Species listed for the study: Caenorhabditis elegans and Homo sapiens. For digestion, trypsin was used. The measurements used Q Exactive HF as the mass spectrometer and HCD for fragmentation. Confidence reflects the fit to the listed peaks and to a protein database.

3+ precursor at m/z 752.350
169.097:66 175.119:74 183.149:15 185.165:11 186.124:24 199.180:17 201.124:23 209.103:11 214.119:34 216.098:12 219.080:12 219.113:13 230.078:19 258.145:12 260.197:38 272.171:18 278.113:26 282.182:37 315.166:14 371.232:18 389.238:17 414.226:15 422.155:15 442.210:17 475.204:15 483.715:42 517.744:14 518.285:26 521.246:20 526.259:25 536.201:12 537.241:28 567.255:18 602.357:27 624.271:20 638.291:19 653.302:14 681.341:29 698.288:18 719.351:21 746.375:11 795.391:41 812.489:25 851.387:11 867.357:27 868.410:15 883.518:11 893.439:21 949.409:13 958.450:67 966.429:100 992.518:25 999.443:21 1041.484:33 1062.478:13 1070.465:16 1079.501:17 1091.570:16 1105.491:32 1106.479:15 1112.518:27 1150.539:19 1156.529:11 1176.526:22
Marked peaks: 260.197 (y2), 389.238 (y3), 518.285 (y4), 681.341 (y5), 795.391 (y6), 958.450 (y7), 1105.491 (y8), 1176.526 (y9), 214.119 (b2), 537.241 (b5), 624.271 (b6), 851.387 (b8), 966.429 (b9), 483.715 (b9^2+), 1079.501 (b10), 1150.539 (b11), 371.232 (y3-18), 1041.484 (y8-64), 1112.518 (y9-64), 719.351 (b7-18), 949.409 (b9-17), 475.204 (b9-17^2+), 1062.478 (b10-17), 567.255 (b11-17^2+), 186.124 (a2), 201.124 (int(SI)), 209.103 (int(AH)), 219.080 (int(AM[+15.9949])), 230.078 (int(ND)), 278.113 (int(YN)), 315.166 (int(SIN)), 422.155 (int(YEE)), 536.201 (int(NYEE))
Peptide: VNDAHSINDLAM[+15.9949]YNYEELK
How sure: 99%
Formula: C97H147N25O35S | Calculated mass: 2254.0212 Da | Matched intensity: 57% | Bond coverage: 13 of 18 | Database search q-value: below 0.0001 | Source protein: Kynurenine 3-monooxygenase (kmo-1, Q21795) | Position in protein: 361-379 | Precursor neutral mass: 2254.028 Da